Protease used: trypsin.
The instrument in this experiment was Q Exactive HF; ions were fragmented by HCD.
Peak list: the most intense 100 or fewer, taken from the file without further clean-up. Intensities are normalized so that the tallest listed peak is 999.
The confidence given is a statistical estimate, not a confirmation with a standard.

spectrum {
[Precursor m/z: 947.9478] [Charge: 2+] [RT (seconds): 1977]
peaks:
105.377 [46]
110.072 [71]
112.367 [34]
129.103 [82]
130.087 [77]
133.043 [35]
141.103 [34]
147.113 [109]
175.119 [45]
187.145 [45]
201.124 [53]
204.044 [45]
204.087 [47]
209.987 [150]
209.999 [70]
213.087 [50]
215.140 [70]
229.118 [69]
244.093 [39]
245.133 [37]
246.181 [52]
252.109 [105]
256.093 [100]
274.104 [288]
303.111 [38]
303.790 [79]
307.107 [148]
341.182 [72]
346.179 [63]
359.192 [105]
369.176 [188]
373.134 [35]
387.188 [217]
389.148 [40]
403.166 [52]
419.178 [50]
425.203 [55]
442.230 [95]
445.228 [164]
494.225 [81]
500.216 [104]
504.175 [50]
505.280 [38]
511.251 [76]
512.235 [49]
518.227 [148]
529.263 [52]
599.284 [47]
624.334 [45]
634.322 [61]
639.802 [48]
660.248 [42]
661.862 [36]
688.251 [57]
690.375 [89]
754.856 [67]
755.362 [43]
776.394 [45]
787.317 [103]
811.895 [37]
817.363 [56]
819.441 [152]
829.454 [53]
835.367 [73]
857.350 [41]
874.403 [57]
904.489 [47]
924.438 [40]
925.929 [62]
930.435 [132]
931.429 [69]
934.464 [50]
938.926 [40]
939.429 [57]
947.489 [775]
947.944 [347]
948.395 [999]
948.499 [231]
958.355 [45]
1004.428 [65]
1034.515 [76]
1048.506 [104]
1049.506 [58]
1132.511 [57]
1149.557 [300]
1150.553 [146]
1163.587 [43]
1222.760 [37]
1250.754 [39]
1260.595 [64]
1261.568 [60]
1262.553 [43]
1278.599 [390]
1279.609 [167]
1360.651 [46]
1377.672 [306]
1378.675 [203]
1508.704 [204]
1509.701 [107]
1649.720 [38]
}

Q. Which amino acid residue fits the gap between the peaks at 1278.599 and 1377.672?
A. That is a gap of 99.073, so it matches valine (V) (residue mass 99.068).

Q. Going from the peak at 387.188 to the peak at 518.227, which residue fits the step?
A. The gap comes to 131.039. The residue that fits is methionine (M), residue mass 131.040.

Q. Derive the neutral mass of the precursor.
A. By the relation M = (m/z − 1.00728) × 2, M is 1893.881 Da.

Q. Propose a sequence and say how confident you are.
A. GDTLMVETNDGKEMQVK 99%

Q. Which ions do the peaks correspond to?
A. 147.113 is y1, 246.181 is y2, 505.280 is y4, 634.322 is y5, 819.441 is y7, 934.464 is y8, 1048.506 is y9, 1149.557 is y10, 1278.599 is y11, 639.802 is y11 2+, 1377.672 is y12, 1508.704 is y13, 754.856 is y13 2+, 274.104 is b3, 387.188 is b4, 518.227 is b5, 1261.568 is b12, 1649.720 is b15, 129.103 is y1-H2O, 130.087 is y1-NH3, 1260.595 is y11-H2O, 1360.651 is y12-NH3, 256.093 is b3-H2O, 369.176 is b4-H2O, 500.216 is b5-H2O, 599.284 is b6-H2O, 359.192 is a4, 939.429 is parent-NH3 2+, 947.944 is parent 2+, 187.145 is int. TL-CO, 201.124 is int. VE-CO, 215.140 is int. TL, 229.118 is int. VE, 245.133 is int. LM, 346.179 is int. TLM, 389.148 is int. EMQ, 755.362 is y13 2+ isotope, 1049.506 is y9 isotope, 1150.553 is y10 isotope, 1279.609 is y11 isotope, 1378.675 is y12 isotope, 1509.701 is y13 isotope

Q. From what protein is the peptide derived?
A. Myosin heavy chain, striated muscle-like isoform X1 (LOC116299520, A0A6P8IE54, Actinia tenebrosa), residues 51 to 67.